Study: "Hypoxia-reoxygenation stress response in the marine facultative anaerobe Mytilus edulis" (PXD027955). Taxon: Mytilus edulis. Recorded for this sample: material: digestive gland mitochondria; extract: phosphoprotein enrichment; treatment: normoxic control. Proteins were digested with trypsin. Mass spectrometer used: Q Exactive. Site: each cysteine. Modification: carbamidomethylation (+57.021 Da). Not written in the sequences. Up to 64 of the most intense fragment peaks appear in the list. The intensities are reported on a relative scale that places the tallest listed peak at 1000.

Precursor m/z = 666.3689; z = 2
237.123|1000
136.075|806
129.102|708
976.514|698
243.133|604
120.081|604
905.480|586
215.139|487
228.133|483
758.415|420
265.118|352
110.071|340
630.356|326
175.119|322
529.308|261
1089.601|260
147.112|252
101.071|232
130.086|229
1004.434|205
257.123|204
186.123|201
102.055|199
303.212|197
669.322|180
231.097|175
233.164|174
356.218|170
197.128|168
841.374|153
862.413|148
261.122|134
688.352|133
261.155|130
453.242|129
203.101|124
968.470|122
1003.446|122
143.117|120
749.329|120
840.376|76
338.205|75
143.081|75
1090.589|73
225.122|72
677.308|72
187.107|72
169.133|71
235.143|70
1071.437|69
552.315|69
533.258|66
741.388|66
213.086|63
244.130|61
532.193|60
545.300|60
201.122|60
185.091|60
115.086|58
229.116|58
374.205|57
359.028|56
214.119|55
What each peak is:
* 175.119 = y1
* 303.212 = y2
* 529.308 = y4
* 630.356 = y5
* 758.415 = y6
* 905.480 = y7
* 453.242 = y7^2
* 976.514 = y8
* 1089.601 = y9
* 545.300 = y9^2
* 243.133 = b2
* 356.218 = b3
* 741.388 = y6-NH3
* 225.122 = b2-H2O
* 338.205 = b3-H2O
* 102.055 = a1
* 215.139 = a2
* 101.071 = immonium Q
* 120.081 = immonium F
Candidate: ELLAFQTPEKR, almost certain, 99%
Elemental formula: C60H98N16O18; Theoretical neutral mass: 1330.7245 Da; Bonds covered: 8 of 10; Neutral mass: 1330.723 Da; Residues the ladder does not order: E1-L2, P8-E9